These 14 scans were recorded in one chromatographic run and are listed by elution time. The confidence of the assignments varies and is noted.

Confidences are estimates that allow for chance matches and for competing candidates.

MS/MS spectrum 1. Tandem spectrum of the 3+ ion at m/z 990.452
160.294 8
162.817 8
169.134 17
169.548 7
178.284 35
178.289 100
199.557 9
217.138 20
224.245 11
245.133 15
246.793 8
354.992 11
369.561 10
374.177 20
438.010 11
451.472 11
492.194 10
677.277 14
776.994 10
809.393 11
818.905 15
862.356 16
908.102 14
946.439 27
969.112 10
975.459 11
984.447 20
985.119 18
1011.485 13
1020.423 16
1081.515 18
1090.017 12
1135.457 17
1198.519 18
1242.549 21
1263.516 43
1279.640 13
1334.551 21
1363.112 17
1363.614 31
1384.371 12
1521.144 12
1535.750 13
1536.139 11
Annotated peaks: 492.194 y4, 677.277 y6 +NA, 862.356 y8 +AN, 1020.423 y10 +AS, 1135.457 y11 +D, 1263.516 y13 +GA, 1334.551 y14 +A, 1363.112 y26²⁺, 245.133 b2 +LM, 374.177 b3 +E, 975.459 b18²⁺, 1090.017 b21²⁺ +ASA, 809.393 b14-H2O²⁺, 1081.515 b21-NH3²⁺, 217.138 a2, 984.447 prec-H2O³⁺, 1363.614 y26²⁺ iso1
Proposed peptide: LMEIAQQQHAQQQTAGADASANNAKDDD
Probability: 0.90
Could also be: none found
Calculated mass: 2968.3217 Da
Species: Escherichia coli
Peptide ends: one end was not made by the enzyme

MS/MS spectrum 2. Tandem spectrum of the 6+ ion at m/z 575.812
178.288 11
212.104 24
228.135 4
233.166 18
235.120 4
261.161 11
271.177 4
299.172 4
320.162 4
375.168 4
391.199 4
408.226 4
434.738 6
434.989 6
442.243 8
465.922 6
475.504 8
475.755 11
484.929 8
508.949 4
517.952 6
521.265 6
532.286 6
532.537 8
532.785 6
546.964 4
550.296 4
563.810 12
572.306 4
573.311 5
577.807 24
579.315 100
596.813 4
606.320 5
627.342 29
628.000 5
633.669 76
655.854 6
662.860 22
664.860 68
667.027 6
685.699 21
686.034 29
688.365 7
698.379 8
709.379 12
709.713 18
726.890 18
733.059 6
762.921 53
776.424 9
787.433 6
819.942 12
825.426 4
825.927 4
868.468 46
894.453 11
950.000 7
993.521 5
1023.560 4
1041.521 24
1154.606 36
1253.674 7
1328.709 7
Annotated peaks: no assignments
Proposed peptide: unassigned

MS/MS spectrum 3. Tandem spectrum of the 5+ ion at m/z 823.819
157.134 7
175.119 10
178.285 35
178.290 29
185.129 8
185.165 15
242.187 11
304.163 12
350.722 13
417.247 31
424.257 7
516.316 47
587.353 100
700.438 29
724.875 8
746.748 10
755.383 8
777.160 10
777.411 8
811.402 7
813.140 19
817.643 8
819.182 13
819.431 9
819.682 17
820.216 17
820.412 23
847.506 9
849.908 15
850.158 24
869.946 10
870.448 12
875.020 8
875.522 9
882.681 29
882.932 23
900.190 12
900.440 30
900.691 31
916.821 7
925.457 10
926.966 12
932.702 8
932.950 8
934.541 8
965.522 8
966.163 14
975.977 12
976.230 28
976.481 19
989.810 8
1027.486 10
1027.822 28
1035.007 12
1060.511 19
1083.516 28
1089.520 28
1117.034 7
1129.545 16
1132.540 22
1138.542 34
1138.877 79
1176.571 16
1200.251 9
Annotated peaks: 175.119 y1 +R, 304.163 y2 +E, 417.247 y3 +L, 516.316 y4 +V, 587.353 y5 +A, 700.438 y6 +I, 350.722 y6²⁺, 847.506 y7 +F, 424.257 y7²⁺, 934.541 y8 +S, 869.946 y15²⁺, 926.966 y16²⁺ +N, 1035.007 y18²⁺ +SE, 989.810 y26³⁺, 811.402 b22³⁺, 1027.486 b27³⁺, 1060.511 b28³⁺ +V, 1089.520 b29³⁺ +S, 1138.542 b30³⁺ +F, 185.165 a2, 870.448 y15²⁺ iso1, 1027.822 b27³⁺ iso1, 1138.877 b30³⁺ iso1
Proposed peptide: VIDVIHNELITHSHSSVYSENGFDRDDVSFIAVLER as its M+2 isotope
Probability: 0.85
Could also be: none found
Calculated mass: 4112.0239 Da
Species: Escherichia coli

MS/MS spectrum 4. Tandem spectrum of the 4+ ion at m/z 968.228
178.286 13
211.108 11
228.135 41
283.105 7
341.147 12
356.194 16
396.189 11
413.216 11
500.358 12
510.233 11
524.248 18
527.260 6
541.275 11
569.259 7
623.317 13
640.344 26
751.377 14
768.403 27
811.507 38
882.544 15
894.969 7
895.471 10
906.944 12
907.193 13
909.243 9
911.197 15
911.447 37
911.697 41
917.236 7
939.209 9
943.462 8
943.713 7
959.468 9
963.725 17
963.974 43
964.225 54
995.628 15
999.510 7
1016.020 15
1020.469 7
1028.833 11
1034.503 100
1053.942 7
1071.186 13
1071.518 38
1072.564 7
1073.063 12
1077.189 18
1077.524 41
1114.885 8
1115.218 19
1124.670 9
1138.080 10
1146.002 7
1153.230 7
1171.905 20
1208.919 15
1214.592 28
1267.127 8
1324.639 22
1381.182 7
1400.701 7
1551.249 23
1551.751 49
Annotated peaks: 500.358 y4, 811.507 y7 +PVD, 882.544 y8 +A, 995.628 y9 +L, 1124.670 y10 +E, 894.969 y15²⁺, 1016.020 y17²⁺ +NQ, 1072.564 y18²⁺ +L, 1138.080 y19²⁺ +M, 1267.127 y21²⁺ +EE, 1324.639 y22²⁺ +D, 1381.182 y23²⁺ +I, 1551.249 y26²⁺ +PDQ, 1034.503 y26³⁺, 1077.189 y27³⁺ +Q, 1114.885 y28³⁺ +L, 1171.905 y30³⁺ +GN, 1214.592 y31³⁺ +Q, 911.197 y31⁴⁺, 228.135 b2 +VQ, 356.194 b3 +Q, 413.216 b4 +G, 527.260 b5 +N, 640.344 b6 +L, 768.403 b7 +Q, 211.108 b2-NH3, 396.189 b4-NH3, 510.233 b5-NH3, 623.317 b6-NH3, 751.377 b7-NH3, 963.725 prec-NH3⁴⁺, 341.147 int QPD, 569.259 int PDQID, 895.471 y15²⁺ iso1, 911.447 y31⁴⁺ iso1, 911.697 y31⁴⁺ iso2, 963.974 prec-NH3⁴⁺ iso1, 964.225 prec-NH3⁴⁺ iso2, 1073.063 y18²⁺ iso1, 1077.524 y27³⁺ iso1, 1115.218 y28³⁺ iso1, 1551.751 y26²⁺ iso1
Proposed peptide: VQQGNLQPDQIDEEMLNQHVC(+57.02)MHELAPVDLVIR as its M+1 isotope
Probability: 0.85
Could also be: none found
Calculated mass: 3867.8706 Da
Species: Escherichia coli

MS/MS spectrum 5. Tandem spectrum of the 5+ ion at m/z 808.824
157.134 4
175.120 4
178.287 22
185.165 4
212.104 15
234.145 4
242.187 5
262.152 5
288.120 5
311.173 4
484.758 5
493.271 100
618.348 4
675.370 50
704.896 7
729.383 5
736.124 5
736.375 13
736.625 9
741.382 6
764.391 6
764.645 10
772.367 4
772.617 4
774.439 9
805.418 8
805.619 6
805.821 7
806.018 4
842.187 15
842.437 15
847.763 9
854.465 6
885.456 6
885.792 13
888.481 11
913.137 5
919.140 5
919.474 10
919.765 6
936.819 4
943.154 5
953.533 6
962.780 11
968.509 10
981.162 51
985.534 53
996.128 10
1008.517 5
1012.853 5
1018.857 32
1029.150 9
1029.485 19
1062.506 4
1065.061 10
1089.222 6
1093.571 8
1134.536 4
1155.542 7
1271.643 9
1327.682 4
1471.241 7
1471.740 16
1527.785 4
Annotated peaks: 234.145 y2 +SK, 618.348 y6, 675.370 y7 +G, 774.439 y8 +V, 888.481 y9 +N, 985.534 y10 +P, 493.271 y10²⁺, 1471.241 y28²⁺, 981.162 y28³⁺, 1527.785 y29²⁺ +L, 1018.857 y29³⁺, 729.383 b6, 1271.643 b22²⁺, 885.792 b23³⁺ +I, 919.474 b24³⁺ +T, 943.154 b25³⁺ +A, 1471.740 b26²⁺ +D, 968.509 y10-NH3, 484.758 y10-NH3²⁺, 805.418 prec-NH3⁵⁺, 212.104 int PN, 242.187 int KL, 288.120 int TAD, 311.173 int PNV, 805.619 prec-NH3⁵⁺ iso1, 805.821 prec-NH3⁵⁺ iso2, 806.018 prec-NH3⁵⁺ iso3
Proposed peptide: FTTIH(+15.99)IQELAC(+57.02)VSRDTKLGPEEITADIPNVGEAALSK
Probability: 0.30
Could also be: none found

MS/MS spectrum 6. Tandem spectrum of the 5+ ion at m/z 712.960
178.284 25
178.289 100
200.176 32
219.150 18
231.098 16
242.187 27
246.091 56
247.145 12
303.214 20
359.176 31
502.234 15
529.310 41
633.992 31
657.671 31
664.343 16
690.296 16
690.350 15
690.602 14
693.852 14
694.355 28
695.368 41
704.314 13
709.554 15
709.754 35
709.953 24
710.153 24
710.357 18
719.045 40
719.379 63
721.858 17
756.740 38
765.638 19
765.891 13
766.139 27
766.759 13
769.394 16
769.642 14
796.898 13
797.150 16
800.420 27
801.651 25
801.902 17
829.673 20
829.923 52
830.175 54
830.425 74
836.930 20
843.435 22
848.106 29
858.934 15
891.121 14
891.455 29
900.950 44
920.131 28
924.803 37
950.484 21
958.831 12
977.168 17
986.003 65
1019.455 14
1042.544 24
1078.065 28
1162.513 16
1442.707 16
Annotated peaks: 303.214 y2 +KR, 529.310 y4 +PE, 1442.707 y11, 721.858 y11²⁺, 900.950 y14²⁺ +ETK, 950.484 y15²⁺ +V, 633.992 y15³⁺, 986.003 y16²⁺ +A, 657.671 y16³⁺, 1042.544 y17²⁺ +I, 695.368 y17³⁺, 1078.065 y18²⁺ +A, 719.045 y18³⁺, 756.740 y19³⁺ +L, 800.420 y20³⁺ +M, 843.435 y21³⁺ +E, 920.131 y23³⁺ +TE, 246.091 b2 +MN, 359.176 b3 +L, 502.234 b4 +E(+14.02), 704.314 b6 +MA, 1162.513 b10, 709.554 prec-NH3⁵⁺, 709.754 prec-NH3⁵⁺ iso1, 709.953 prec-NH3⁵⁺ iso2, 710.153 prec-NH3⁵⁺ iso3, 719.379 y18³⁺ iso1
Proposed peptide: MNLE(+14.02)MAVTEEMLAIAVETKPHFC(+57.02)C(+57.02)LVPEKR
Probability: 0.70
Could also be: MNLEMAVTEE(+14.02)MLAIAVETKPHFC(+57.02)C(+57.02)LVPEKR 0.15; MNLEMAVTE(+14.02)EMLAIAVETKPHFC(+57.02)C(+57.02)LVPEKR 0.05
Species: Escherichia coli

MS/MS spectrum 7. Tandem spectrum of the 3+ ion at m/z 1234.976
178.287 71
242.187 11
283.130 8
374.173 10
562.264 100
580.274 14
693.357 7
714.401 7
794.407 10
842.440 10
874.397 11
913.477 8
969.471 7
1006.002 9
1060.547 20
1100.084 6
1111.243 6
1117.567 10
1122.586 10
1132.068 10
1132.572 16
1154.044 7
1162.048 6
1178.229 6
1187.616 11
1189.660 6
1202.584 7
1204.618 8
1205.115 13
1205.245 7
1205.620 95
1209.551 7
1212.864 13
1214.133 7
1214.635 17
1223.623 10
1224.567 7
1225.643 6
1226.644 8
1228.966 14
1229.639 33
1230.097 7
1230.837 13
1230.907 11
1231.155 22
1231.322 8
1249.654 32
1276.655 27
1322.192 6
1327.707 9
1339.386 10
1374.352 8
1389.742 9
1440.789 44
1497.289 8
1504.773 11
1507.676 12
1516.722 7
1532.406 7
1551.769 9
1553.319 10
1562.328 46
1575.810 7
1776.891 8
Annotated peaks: 580.274 y5, 693.357 y6 +L, 794.407 y7 +T, 1205.620 y11, 1276.655 y12 +A, 1389.742 y13 +L, 1504.773 y14 +D, 1575.810 y15 +A, 1776.891 y18 +GGS, 1132.068 y22²⁺, 1322.192 y26²⁺, 842.440 b8, 913.477 b9 +A, 1060.547 b10 +F, 1117.567 b11 +G, 1327.707 b13 +PL, 1440.789 b14 +L, 1100.084 b22²⁺, 1214.133 b24²⁺ +DL, 1249.654 b25²⁺ +A, 1562.328 b31²⁺, 562.264 y5-H2O, 1187.616 y11-H2O, 1553.319 b31-H2O²⁺, 1228.966 prec-H2O³⁺, 374.173 int PEF, 1132.572 y22²⁺ iso1, 1214.635 b24²⁺ iso1
Proposed peptide: KASQNAIEAFGPLLPEFLGGSADLAPSNLTLW(+15.99)SGSK
Probability: 0.35
Could also be: none found

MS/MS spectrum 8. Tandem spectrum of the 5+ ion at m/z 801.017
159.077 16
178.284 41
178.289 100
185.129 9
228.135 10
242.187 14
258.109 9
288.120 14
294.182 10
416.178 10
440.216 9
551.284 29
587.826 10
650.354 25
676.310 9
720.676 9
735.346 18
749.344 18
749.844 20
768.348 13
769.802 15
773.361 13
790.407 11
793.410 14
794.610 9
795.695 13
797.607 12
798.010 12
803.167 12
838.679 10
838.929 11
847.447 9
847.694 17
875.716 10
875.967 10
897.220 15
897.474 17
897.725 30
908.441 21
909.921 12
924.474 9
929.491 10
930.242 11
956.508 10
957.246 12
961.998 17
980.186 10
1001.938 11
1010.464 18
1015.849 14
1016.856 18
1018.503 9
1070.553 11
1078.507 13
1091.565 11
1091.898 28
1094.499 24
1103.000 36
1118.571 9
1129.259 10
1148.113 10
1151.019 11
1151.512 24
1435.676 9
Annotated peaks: 294.182 y2 +FK, 551.284 y5 +ADA, 650.354 y6 +V, 793.410 y7 +E(+14.02), 908.441 y8 +D, 1094.499 y10 +DA, 1435.676 y13 +PLM, 1015.849 y27³⁺, 1091.565 y29³⁺ +NL, 1129.259 y30³⁺ +I, 159.077 b2 +SA, 288.120 b3 +E, 416.178 b4 +Q, 956.508 b9, 1018.503 y18-H2O²⁺, 797.607 prec-NH3⁵⁺, 258.109 int ADA, 1091.898 y29³⁺ iso1
Proposed peptide: SAEQSLINLATDHLDLLLIHRPDPLMDADE(+14.02)VADAFK
Probability: 0.40
Could also be: none found

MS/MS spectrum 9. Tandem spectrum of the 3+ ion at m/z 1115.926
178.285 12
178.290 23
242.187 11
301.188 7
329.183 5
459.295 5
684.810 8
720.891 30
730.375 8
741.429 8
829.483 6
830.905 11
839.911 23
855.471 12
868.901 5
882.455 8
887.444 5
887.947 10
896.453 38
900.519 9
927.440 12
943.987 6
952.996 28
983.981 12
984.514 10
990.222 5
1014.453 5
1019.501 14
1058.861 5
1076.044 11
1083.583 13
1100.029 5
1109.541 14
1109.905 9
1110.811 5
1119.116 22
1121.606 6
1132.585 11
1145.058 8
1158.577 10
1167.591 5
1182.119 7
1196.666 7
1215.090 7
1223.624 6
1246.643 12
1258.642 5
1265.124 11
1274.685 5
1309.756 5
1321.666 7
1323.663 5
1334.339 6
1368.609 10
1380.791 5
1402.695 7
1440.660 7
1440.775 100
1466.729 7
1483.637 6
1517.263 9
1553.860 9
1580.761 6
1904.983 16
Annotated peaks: 459.295 y5, 829.483 y8 +ELQ, 900.519 y9 +A, 1440.775 y15, 720.891 y15²⁺, 1553.860 y16 +L, 329.183 b3 +INT, 839.911 b14²⁺, 896.453 b15²⁺ +I, 1904.983 b16 +L, 952.996 b16²⁺, 1258.642 b23²⁺, 830.905 b14-H2O²⁺, 887.444 b15-H2O²⁺, 887.947 b15-NH3²⁺, 943.987 b16-H2O²⁺, 301.188 a3, 1109.905 prec-NH3³⁺
Proposed peptide: INTVM(+15.99)QMAFFHLTQILPGDSALAELQGAIAK as its M+1 isotope
Probability: 0.30
Could also be: INTVMQM(+15.99)AFFHLTQILPGDSALAELQGAIAK as its M+1 isotope 0.25

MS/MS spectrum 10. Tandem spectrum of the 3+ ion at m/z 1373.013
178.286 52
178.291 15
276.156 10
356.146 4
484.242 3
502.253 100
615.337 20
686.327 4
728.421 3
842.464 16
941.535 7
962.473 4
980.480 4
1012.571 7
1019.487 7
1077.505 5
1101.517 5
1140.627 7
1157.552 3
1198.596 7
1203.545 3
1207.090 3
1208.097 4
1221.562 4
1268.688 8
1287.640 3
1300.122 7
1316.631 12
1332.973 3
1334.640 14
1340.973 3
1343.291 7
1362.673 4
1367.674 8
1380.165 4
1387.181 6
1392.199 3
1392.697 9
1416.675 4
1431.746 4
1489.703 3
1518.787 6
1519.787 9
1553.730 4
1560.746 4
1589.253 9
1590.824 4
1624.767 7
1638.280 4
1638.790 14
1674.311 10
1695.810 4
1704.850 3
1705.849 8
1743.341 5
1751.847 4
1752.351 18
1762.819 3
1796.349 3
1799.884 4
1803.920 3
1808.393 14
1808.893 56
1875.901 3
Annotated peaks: 276.156 y2 +EK, 502.253 y4 +PE, 615.337 y5 +L, 728.421 y6 +L, 842.464 y7 +N, 941.535 y8 +V, 1012.571 y9 +A, 1140.627 y10 +Q, 1268.688 y11 +Q, 1431.746 y12 +Y, 1518.787 y13 +S, 1704.850 y15 +DA, 1803.920 y16 +V, 1392.199 y24²⁺, 686.327 b6, 962.473 b8 +YL, 1077.505 b9 +D, 1221.562 b11 +GS, 1334.640 b12 +L, 1019.487 b18²⁺, 1157.552 b20²⁺ +YL, 1207.090 b21²⁺ +V, 1300.122 b23²⁺ +DA, 1638.280 b29²⁺, 1751.847 b31²⁺ +NL, 1808.393 b32²⁺ +L, 484.242 y4-H2O, 1203.545 b11-H2O, 1316.631 b12-H2O, 1743.341 b31-NH3²⁺, 1799.884 b32-NH3²⁺, 356.146 int PEE, 1392.697 y24²⁺ iso1, 1519.787 y13 iso1, 1638.790 b29²⁺ iso1, 1808.893 b32²⁺ iso1
Proposed peptide: AHW(+3.99)STVYLDGSLPDSQIYYLVDASYQQAVNLLPEEK
Probability: 0.80
Could also be: none found

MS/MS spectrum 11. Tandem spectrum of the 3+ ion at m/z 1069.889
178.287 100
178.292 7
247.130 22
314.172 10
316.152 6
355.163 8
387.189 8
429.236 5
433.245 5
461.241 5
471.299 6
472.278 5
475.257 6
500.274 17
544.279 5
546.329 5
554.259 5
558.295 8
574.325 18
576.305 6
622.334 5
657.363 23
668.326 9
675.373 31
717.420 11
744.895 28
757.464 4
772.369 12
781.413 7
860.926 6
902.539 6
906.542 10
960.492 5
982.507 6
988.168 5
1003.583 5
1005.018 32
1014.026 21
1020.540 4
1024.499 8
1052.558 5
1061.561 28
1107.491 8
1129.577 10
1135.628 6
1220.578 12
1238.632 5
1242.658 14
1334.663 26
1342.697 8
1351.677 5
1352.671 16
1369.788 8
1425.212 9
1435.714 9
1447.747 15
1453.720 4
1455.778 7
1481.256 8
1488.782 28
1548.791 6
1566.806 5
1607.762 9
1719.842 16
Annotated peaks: 247.130 y2 +VE, 717.420 y6, 902.539 y8 +GK, 1003.583 y9 +T, 1488.782 y13, 744.895 y13²⁺, 316.152 b3 +LSD, 429.236 b4 +I, 500.274 b5 +A, 1719.842 b16, 1481.256 b27²⁺, 1024.499 y18-H2O²⁺, 472.278 a5, 355.163 int PQE, 387.189 int SDIA, 461.241 int LSLM(+15.99), 471.299 int PLFI
Proposed peptide: LSDIAPTMLSLM(+15.99)GMEIPQEMTGKPLFIVE
Probability: 0.30
Could also be: LSDIAPTM(+15.99)LSLMGMEIPQEMTGKPLFIVE 0.30; LSDIAPTMLSLMGM(+15.99)EIPQEMTGKPLFIVE 0.25
Species: Escherichia coli

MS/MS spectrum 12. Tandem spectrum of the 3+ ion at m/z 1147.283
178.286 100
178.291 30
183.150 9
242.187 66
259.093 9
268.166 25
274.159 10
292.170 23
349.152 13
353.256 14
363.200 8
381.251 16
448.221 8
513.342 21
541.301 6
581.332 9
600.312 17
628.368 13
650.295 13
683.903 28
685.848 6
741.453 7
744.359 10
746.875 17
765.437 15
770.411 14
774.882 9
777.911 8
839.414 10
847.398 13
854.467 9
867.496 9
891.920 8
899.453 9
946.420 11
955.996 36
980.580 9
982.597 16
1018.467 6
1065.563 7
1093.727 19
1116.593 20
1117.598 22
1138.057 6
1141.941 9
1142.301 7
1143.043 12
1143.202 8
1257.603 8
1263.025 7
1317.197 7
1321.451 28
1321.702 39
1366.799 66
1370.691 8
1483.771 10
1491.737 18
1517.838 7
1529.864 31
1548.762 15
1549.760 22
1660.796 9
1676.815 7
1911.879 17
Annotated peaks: 513.342 y5, 628.368 y6 +D, 741.453 y7 +L, 982.597 y9 +LQ, 1366.799 y13, 683.903 y13²⁺, 1529.864 y14 +Y, 765.437 y14²⁺, 259.093 b2 +EE, 744.359 b6, 946.420 b8 +N(+0.98)S, 1257.603 b11 +PTI, 1370.691 b12 +L, 1483.771 b13 +L, 268.166 int PAV
Proposed peptide: EELPQFN(+0.98)SPTILLAENIYPSTVLQLDPAVVK
Probability: 0.85
Could also be: none found
Calculated mass: 3438.8174 Da
Species: Escherichia coli

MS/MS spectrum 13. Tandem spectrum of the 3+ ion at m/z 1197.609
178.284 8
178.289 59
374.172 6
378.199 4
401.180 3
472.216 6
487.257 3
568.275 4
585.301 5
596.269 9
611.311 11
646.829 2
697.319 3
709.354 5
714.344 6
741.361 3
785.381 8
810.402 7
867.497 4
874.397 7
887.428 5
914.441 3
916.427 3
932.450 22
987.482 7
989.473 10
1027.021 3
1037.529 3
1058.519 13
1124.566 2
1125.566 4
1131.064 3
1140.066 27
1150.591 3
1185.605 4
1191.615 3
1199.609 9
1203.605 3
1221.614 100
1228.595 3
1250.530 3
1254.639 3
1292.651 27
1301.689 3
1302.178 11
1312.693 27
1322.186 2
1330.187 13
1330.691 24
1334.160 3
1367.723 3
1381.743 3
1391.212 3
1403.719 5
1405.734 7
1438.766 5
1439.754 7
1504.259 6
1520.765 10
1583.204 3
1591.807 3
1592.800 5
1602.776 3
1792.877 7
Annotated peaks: 378.199 y4, 596.269 y5 +W(+31.99), 709.354 y6 +L, 810.402 y7 +T, 1037.529 y9 +NL, 1124.566 y10 +S, 1221.614 y11 +P, 611.311 y11²⁺, 1292.651 y12 +A, 646.829 y12²⁺, 1405.734 y13 +L, 1520.765 y14 +D, 1591.807 y15 +A, 1792.877 y18 +GGS, 1027.021 y20²⁺ +FL, 1140.066 y22²⁺ +PE, 1301.689 y25²⁺ +PLL, 1330.187 y26²⁺ +G, 1403.719 y27²⁺ +F, 401.180 b4, 472.216 b5 +A, 585.301 b6 +I, 714.344 b7 +E, 785.381 b8 +A, 932.450 b9 +F, 989.473 b10 +G, 1199.609 b12 +PL, 1312.693 b13 +L, 1203.605 y11-H2O, 1131.064 y22-H2O²⁺, 568.275 b6-NH3, 697.319 b7-NH3, 914.441 b9-H2O, 1191.615 prec-H2O³⁺, 374.172 int PEF, 487.257 int LPEF, 1330.691 y26²⁺ iso1, 1592.800 y15 iso1
Proposed peptide: ASQNAIEAFGPLLPEFLGGSADLAPSNLTLW(+31.99)SGSK
Probability: 0.90
Could also be: none found
Calculated mass: 3589.7940 Da
Species: Escherichia coli

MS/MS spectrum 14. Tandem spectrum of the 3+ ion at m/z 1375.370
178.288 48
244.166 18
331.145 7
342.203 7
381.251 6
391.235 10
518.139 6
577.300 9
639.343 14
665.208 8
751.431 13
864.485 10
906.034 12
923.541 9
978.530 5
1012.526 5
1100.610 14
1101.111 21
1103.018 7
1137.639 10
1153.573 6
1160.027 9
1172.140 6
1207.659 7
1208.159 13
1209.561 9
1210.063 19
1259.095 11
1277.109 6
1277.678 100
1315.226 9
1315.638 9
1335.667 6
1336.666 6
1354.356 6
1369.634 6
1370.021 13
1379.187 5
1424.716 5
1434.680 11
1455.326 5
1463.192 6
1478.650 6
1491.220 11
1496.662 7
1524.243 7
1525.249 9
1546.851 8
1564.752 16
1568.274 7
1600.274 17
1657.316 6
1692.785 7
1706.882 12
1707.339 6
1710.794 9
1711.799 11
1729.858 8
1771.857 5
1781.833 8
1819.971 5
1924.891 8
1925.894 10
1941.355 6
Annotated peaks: 864.485 y8, 978.530 y9 +N, 1277.678 y12 +PTT, 639.343 y12²⁺, 1546.851 y15 +GIV, 1706.882 y16 +C(+57.02), 1819.971 y17 +I, 1100.610 y21²⁺, 1172.140 y22²⁺ +E(+14.02), 1207.659 y23²⁺ +A, 1496.662 b14, 1710.794 b16 +TI, 1781.833 b17 +A, 1924.891 b18 +E(+14.02), 1478.650 b14-H2O, 1692.785 b16-H2O, 331.145 int IC(+57.02)G, 381.251 int PIGI, 1101.111 y21²⁺ iso1, 1208.159 y23²⁺ iso1, 1711.799 b16 iso1, 1925.894 b18 iso1
Proposed peptide: TC(+57.02)GVLSEDDTFGTITIAE(+14.02)PIGIIC(+57.02)GIVPTTNPTSTAIFK
Probability: 0.40
Could also be: none found

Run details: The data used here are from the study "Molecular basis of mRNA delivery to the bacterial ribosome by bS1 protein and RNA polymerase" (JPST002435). The specimen is from Escherichia coli. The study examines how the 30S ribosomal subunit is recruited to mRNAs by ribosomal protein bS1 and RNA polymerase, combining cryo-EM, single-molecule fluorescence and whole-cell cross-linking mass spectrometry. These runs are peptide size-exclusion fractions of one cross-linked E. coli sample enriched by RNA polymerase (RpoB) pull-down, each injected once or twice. Whole-cell cross-linking of E. coli, RpoB pull-down, digestion, peptide size-exclusion chromatography fractionation; LC-MS/MS on Orbitrap Fusion Lumos. Recorded for this sample: fraction: peptide SEC fraction 5. The protease here was trypsin. MS/MS on Orbitrap Fusion Lumos, fragmentation by HCD.